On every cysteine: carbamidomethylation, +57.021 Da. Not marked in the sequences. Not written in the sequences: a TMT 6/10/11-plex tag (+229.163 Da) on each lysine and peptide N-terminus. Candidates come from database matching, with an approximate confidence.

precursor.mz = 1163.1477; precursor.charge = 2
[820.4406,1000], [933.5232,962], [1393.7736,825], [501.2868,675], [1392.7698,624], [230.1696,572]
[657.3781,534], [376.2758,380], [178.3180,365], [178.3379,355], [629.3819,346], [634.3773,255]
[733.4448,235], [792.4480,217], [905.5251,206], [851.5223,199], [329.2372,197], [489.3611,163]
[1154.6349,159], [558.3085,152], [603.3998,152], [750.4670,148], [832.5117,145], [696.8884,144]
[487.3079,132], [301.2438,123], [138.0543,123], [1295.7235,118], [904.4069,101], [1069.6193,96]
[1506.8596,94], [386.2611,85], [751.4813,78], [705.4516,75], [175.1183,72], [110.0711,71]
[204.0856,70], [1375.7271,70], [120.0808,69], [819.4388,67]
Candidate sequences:
1. VGDGVYLPPEAFTFNIK	0.99
Precursor mass error: -0.6 ppm; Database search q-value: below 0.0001; Precursor neutral mass: 2324.281 Da; Order taken from the database: P9-E10, A11-F12
Identified fragments:
[820.4406,1000] b6, [933.5232,962] b7, [1393.7736,825] y10 13C, [501.2868,675] b3, [1392.7698,624] y10, [230.1696,572] tag ion
[657.3781,534] b5, [376.2758,380] y1, [178.3180,365] ?, [178.3379,355] ?, [629.3819,346] a5, [634.3773,255] ?
[733.4448,235] y4-17, [792.4480,217] a6, [905.5251,206] a7, [851.5223,199] y5, [329.2372,197] b1, [489.3611,163] y2
[1154.6349,159] precursor-17^2, [558.3085,152] b4, [603.3998,152] y3, [750.4670,148] y4, [832.5117,145] ?, [696.8884,144] y10^2
[487.3079,132] ?, [301.2438,123] a1, [138.0543,123] ?, [1295.7235,118] y9, [904.4069,101] ?, [1069.6193,96] y7
[1506.8596,94] ?, [386.2611,85] b2, [751.4813,78] ?, [705.4516,75] ?, [175.1183,72] ?, [110.0711,71] ?
[204.0856,70] ?, [1375.7271,70] y10-17, [120.0808,69] imm. F, [819.4388,67] ?

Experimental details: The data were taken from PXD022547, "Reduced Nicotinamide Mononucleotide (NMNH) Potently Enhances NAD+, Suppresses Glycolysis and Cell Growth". organism=Homo sapiens. Sample details: material: cultured cells. Proteolytic enzyme: trypsin. Acquisition: HCD on Orbitrap Fusion Lumos.